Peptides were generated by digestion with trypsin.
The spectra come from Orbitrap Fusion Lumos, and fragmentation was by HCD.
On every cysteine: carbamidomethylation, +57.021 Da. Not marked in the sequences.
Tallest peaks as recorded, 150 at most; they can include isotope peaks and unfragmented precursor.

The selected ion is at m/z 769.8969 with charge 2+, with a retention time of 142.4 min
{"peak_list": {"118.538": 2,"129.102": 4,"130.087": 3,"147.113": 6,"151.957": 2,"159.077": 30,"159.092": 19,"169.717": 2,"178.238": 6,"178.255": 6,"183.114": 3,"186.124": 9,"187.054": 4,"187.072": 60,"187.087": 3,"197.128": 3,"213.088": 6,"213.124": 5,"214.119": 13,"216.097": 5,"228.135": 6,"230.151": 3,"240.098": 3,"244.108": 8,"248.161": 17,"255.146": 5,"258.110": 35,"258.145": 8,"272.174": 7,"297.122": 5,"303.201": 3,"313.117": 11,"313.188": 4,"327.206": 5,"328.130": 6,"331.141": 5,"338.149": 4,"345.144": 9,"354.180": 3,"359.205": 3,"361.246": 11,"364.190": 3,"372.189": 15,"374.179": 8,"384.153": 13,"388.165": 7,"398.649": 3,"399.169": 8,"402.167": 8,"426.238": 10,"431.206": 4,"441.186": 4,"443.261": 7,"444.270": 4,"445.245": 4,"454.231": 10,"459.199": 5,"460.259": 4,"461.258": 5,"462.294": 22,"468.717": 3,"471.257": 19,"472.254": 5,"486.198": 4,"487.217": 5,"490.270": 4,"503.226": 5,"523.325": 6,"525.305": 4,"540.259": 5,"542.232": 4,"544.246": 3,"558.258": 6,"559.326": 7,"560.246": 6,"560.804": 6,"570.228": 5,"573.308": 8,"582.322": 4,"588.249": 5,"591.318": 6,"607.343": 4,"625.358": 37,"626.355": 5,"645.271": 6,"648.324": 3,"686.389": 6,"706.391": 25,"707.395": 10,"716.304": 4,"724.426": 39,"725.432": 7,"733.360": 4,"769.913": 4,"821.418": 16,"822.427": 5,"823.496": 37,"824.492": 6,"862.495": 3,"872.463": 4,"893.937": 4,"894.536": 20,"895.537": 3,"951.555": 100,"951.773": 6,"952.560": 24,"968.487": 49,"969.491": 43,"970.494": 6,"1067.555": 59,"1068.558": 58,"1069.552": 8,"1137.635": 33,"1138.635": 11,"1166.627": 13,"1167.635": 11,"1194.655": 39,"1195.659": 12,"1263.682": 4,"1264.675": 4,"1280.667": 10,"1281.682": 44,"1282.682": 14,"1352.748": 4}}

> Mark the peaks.
* 147.113 = y1+
* 248.161 = y2+
* 361.246 = y3+
* 462.294 = y4+
* 625.358 = y5+
* 724.426 = y6+
* 823.496 = y7+
* 894.536 = y8+
* 951.555 = y9+
* 1137.635 = y10+
* 1194.655 = y11+
* 1281.682 = y12+
* 187.072 = b2+
* 258.110 = b3+
* 345.144 = b4+
* 402.167 = b5+
* 588.249 = b6+
* 645.271 = b7+
* 716.304 = b8+
* 129.102 = y1-H2O+
* 130.087 = y1-NH3+
* 230.151 = y2-H2O+
* 607.343 = y5-H2O+
* 560.804 = y10-NH3++
* 1263.682 = y12-H2O+
* 240.098 = b3-H2O+
* 384.153 = b5-H2O+
* 570.228 = b6-H2O+
* 159.077 = a2+
* 560.246 = a6+
* 216.097 = internal ASG
* 228.135 = internal GAV
* 244.108 = internal GW
* 327.206 = internal GAVV
* 331.141 = internal SGW
* 364.190 = internal VYT
* 388.165 = internal SGWG
* 159.092 = imm W
* 725.432 = y6+ M+1
* 895.537 = y8+ M+1
* 952.560 = y9+ M+1
* 1138.635 = y10+ M+1
* 1195.659 = y11+ M+1
* 1264.675 = y12-H2O+ M+1
* 1282.682 = y12+ M+1

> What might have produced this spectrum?
DAASGWGAVVYTITK (99%)
Likely co-fragmented peptide: TGVNVVFDFVTSPR/2 at m/z 769.40, with b3+ 258.145, y2+ 272.174, y3+ 359.205, b4+ 372.189, b5+ 471.257, y5+ 559.326, y6+ 706.391, y7+ 821.418, y8+ 968.487, y9+ 1067.555, y10+ 1166.627, y11+ 1280.667